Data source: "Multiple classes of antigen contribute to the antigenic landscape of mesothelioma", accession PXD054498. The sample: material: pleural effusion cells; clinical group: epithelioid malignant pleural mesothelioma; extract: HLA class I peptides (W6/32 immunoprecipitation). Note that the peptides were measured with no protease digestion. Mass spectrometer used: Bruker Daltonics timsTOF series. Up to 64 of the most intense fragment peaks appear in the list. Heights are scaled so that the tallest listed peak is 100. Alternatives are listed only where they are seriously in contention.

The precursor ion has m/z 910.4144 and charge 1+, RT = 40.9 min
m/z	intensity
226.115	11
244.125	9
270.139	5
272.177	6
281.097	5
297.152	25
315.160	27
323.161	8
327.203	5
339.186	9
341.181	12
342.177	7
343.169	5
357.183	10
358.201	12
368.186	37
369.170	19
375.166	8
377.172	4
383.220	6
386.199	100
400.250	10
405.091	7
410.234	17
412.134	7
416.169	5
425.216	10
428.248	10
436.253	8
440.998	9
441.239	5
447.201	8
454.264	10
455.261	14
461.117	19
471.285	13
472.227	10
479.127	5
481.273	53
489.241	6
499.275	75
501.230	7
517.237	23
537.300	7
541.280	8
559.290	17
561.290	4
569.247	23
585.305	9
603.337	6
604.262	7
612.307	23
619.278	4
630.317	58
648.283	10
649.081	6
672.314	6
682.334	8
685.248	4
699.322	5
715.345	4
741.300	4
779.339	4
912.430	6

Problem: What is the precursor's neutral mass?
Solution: 909.407 Da; that is (m/z − 1.00728) times 1.

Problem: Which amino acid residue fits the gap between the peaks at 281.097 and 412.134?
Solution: gap=131.037; residue=methionine (M); residue mass=131.040

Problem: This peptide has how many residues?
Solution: Residues: 9.

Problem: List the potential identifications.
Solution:
#1 AATAAIMMM (secure)

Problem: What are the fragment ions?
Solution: 244.13 = b3, 281.10 = y2, 297.15 = b4-18, 315.16 = b4, 358.20 = a5, 368.19 = b5-18, 386.20 = b5, 412.13 = y3, 447.20 = int. AIMM, 471.29 = a6, 481.27 = b6-18, 499.28 = b6, 612.31 = b7-18, 630.32 = b7

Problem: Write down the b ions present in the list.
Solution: b3, b4, b5, b6 and b7.

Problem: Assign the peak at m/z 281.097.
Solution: You are looking at y2 at m/z 281.097, which corresponds to the last 2 residues (MM), charge 1+.

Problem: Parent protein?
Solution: Serpin B6 (SERPINB6, P35237), residues 332 to 340.